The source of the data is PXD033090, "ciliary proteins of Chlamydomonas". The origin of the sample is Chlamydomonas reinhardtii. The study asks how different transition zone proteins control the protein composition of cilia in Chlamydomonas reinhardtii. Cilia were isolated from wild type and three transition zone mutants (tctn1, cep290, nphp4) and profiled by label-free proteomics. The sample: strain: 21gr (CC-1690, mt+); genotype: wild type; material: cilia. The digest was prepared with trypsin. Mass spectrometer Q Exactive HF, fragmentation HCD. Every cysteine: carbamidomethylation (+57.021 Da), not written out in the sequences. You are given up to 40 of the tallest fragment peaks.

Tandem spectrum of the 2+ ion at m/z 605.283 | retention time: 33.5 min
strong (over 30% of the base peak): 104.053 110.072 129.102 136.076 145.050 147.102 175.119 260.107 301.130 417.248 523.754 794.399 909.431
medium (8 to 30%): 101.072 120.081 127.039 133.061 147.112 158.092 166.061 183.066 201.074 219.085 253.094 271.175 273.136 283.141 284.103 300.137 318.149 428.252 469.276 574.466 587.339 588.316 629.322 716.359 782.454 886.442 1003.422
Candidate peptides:
1. YHDYVDLER (prob. 0.99)
Molecular formula: C54H76N14O18; Monoisotopic mass: 1208.5462 Da; Share of listed intensity explained: 38%; Bond coverage: 5 of 8; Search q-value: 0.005; Measured neutral mass: 1208.551 Da; Order not fixed by the main ion series: Y4-D6, L7-E8
Ion assignments: 175.12 [y1+], 417.25 [y3+], 794.40 [y6+], 909.43 [y7+], 523.75 [y8++], 301.13 [b2+], 158.09 [y1-NH3+], 273.14 [a2+], 110.07 [H immonium], 136.08 [Y immonium]